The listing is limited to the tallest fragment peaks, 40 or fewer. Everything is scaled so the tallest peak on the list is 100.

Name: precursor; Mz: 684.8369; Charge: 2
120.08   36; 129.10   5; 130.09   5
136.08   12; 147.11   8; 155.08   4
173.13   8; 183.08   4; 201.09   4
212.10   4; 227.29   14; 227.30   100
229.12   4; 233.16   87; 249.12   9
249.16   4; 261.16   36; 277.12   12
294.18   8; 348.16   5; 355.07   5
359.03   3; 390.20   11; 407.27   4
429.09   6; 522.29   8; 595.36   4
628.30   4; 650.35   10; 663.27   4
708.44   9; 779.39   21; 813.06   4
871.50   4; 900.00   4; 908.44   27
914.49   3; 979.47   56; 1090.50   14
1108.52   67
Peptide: LFEAEEQDLFK - confident, 99%
Modifications: none
Theoretical neutral mass: 1367.6609 Da
Precursor mass error: -1.2 ppm
Backbone bonds with an ion: 10 of 10
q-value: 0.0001
Observed mass: 1367.659 Da
Peaks accounted for: 147.11 y1 +K, 294.18 y2 +F, 407.27 y3 +L, 522.29 y4 +D, 650.35 y5 +Q, 779.39 y6 +E, 908.44 y7 +E, 979.47 y8 +A, 1108.52 y9 +E, 628.30 y10^2 +F, 261.16 b2 +LF, 390.20 b3 +E, 129.10 y1-18, 130.09 y1-17, 1090.50 y9-18, 233.16 a2, 183.08 int EA-18, 201.09 int EA, 229.12 int DL, 249.12 int FE-28, 277.12 int FE, 348.16 int FEA, 120.08 imm(F)

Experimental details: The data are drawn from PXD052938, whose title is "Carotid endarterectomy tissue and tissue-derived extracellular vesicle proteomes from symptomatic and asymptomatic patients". The sample was obtained from Homo sapiens. Proteins were digested with trypsin. Recorded with HCD fragmentation (instrument: Orbitrap Exploris 480).